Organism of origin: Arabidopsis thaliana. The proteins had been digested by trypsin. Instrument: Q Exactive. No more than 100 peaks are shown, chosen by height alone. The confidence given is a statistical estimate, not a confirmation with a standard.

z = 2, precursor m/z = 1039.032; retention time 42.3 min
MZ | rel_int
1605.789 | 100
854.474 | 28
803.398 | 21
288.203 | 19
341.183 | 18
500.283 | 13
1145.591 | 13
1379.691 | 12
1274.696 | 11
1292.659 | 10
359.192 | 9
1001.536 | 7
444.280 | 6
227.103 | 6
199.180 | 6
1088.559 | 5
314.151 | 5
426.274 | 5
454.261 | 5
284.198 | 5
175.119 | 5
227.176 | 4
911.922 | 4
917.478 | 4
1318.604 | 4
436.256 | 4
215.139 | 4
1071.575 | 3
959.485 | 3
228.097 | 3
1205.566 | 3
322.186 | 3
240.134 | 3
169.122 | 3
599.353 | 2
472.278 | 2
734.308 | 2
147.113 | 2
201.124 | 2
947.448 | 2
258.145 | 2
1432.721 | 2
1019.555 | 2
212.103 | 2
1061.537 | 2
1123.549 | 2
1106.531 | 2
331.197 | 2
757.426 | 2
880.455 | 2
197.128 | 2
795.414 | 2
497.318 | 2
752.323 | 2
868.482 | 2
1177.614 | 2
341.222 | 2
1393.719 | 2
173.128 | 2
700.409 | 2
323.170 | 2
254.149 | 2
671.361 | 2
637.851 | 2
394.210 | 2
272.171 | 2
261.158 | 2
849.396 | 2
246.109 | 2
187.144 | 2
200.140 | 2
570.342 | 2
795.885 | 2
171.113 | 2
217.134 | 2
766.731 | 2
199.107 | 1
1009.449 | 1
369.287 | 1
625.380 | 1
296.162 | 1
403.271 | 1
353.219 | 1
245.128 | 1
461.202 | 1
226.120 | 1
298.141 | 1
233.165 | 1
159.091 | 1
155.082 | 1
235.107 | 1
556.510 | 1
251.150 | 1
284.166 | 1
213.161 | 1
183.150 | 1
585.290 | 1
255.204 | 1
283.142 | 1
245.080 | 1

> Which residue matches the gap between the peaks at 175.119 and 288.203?
Subtraction gives 113.084, which matches the residue mass of leucine or isoleucine (L/I) (113.084).

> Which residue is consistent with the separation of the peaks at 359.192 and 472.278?
A difference of 113.086 is observed; it matches leucine or isoleucine (L/I), residue mass 113.084.

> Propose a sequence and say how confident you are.
LTGSIPESFGSFPGTVPDLR [99%]

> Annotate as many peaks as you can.
155.08 -> int. PG | 173.13 -> int. SI-CO | 175.12 -> y_1 | 187.14 -> a_2 | 197.13 -> b_2-H2O | 199.11 -> int. PE-CO | 201.12 -> int. SI | 215.14 -> b_2 | 217.13 -> int. FP-CO | 227.10 -> int. PE | 228.10 -> int. TGS-H2O | 235.11 -> int. SF | 240.13 -> int. GSI-H2O | 245.13 -> int. FP | 246.11 -> int. TGS | 254.15 -> b_3-H2O | 258.15 -> int. GSI | 288.20 -> y_2 | 331.20 -> a_4 | 341.18 -> b_4-H2O | 359.19 -> b_4 | 444.28 -> a_5 | 454.26 -> b_5-H2O | 461.20 -> int. PESF | 472.28 -> b_5 | 500.28 -> y_4 | 599.35 -> y_5 | 700.41 -> y_6 | 757.43 -> y_7 | 803.40 -> y_15^2 | 854.47 -> y_8 | 1001.54 -> y_9 | 1088.56 -> y_10 | 1145.59 -> y_11 | 1205.57 -> b_12-H2O | 1292.66 -> y_12 | 1379.69 -> y_13 | 1605.79 -> y_15

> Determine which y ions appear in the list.
y1, y2, y4, y5, y6, y7, y8, y9, y10, y11, y12, y13 and y15.

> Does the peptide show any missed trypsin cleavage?
It has none.